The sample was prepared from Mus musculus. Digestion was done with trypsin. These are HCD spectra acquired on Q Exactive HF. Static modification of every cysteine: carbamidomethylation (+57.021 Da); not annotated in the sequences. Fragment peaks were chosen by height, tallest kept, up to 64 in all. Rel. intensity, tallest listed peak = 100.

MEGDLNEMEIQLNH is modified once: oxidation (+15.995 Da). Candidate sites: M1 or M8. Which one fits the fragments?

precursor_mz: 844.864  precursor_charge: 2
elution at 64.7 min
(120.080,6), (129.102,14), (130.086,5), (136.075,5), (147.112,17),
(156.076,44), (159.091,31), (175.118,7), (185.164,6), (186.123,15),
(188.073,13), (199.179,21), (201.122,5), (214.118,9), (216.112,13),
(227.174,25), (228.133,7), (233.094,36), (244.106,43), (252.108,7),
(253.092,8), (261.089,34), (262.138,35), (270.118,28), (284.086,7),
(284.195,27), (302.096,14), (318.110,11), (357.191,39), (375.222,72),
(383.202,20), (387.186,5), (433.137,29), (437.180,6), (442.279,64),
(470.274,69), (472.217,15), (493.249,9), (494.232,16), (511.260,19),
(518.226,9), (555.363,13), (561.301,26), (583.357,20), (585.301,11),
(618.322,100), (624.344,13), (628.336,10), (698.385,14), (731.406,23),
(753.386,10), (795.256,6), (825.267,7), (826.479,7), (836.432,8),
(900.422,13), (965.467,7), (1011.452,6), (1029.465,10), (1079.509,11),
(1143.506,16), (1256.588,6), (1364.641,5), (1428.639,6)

site: M8 | peptide: MEGDLNEM[+15.9949]EIQLNH. A fit to b2 at 261.089, b4 at 433.137 and y9 at 1143.506 is obtained with M8 and not with M1.

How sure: 0.99
Interpreted peaks: 156.08 y1; 233.09 a2; 252.11 y2-H2O; 253.09 y2-NH3; 261.09 b2; 270.12 y2; 284.09 int. EGD-H2O; 302.10 int. EGD; 318.11 b3; 383.20 y3; 433.14 b4; 493.25 y4-H2O; 494.23 y4-NH3; 511.26 y4; 518.23 int. M[+15.9949]EIQ; 624.34 y5; 753.39 y6; 900.42 y7; 965.47 y8-CH4SO; 1011.45 y8-H2O; 1029.47 y8; 1079.51 y9-CH4SO; 1143.51 y9; 1256.59 y10; 1364.64 y12-CH4SO; 1428.64 y12